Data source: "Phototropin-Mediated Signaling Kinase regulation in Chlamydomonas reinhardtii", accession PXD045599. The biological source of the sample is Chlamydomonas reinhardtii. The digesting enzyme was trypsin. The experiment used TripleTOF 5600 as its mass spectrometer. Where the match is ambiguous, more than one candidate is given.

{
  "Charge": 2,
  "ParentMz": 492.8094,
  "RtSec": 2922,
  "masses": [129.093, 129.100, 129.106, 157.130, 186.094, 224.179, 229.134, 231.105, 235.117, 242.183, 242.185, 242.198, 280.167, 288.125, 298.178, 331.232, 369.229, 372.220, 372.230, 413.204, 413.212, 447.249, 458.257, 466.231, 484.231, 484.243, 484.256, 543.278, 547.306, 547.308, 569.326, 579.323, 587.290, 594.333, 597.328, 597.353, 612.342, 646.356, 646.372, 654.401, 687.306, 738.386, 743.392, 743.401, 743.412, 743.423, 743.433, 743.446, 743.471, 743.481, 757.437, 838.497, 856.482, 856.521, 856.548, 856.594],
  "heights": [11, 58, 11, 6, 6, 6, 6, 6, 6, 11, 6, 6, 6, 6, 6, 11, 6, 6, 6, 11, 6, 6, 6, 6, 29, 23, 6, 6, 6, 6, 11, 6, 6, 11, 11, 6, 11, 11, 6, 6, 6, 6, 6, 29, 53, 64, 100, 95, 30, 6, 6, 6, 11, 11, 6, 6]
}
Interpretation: KLPVTDAIK [99%]
Modified residues: none
Elemental formula: C45H81N11O13
Theoretical neutral mass: 983.6015 Da
Cleavages seen: 6 of 8
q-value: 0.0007
Protein's organism: Chlamydomonas reinhardtii
Measured neutral mass: 983.604 Da
Order not shown by the fragments: T5-D6, A7-I8
Annotation: y1-H2O = 129.10 | b2-H2O = 224.18 | b2 = 242.19 | y3 = 331.23 | y7++ = 372.22 | y5 = 547.31 | y6 = 646.37 | y7 = 743.43 | b8 = 838.50 | y8 = 856.52